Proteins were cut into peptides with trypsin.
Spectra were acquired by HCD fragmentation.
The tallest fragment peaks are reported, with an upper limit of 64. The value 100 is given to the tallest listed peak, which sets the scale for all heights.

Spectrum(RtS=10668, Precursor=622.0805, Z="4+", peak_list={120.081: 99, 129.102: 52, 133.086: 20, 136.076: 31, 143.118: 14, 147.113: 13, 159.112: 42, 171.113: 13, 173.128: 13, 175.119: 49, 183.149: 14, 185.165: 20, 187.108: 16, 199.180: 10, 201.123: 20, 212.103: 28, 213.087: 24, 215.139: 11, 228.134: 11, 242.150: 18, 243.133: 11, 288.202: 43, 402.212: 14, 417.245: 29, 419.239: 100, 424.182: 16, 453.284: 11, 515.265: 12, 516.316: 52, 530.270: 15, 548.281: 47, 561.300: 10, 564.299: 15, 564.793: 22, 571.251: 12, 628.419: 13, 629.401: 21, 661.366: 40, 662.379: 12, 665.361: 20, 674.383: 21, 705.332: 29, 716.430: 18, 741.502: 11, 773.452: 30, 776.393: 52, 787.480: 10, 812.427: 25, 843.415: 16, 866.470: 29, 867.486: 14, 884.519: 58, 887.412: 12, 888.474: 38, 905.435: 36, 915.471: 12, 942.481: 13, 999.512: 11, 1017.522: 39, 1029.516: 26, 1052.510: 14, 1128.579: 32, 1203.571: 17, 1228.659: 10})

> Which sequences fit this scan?
SVYAHFPINVVIQEN[+0.9840]GSLVEIR
P(correct): 0.99

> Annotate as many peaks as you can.
175.119  y1+
288.202  y2+
417.245  y3+
516.316  y4+
629.401  y5+
716.430  y6+
773.452  y7+
888.474  y8+
1017.522  y9+
187.108  b2+
705.332  b6+
915.471  b8+
1029.516  b9+
515.265  b9++
1128.579  b10+
564.793  b10++
999.512  y9-H2O+
159.112  a2+
173.128  int(SL-CO)
201.123  int(SL)
215.139  int(EI-CO)
228.134  int(IN)
242.150  int(IQ)
243.133  int(EI)
120.081  imm. F
136.076  imm. Y

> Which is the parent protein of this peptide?
Large ribosomal subunit protein uL6 (RPL9, P32969), residues 94 to 115.

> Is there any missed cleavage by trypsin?
None.

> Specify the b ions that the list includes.
b2, b6, b8, b9 and b10.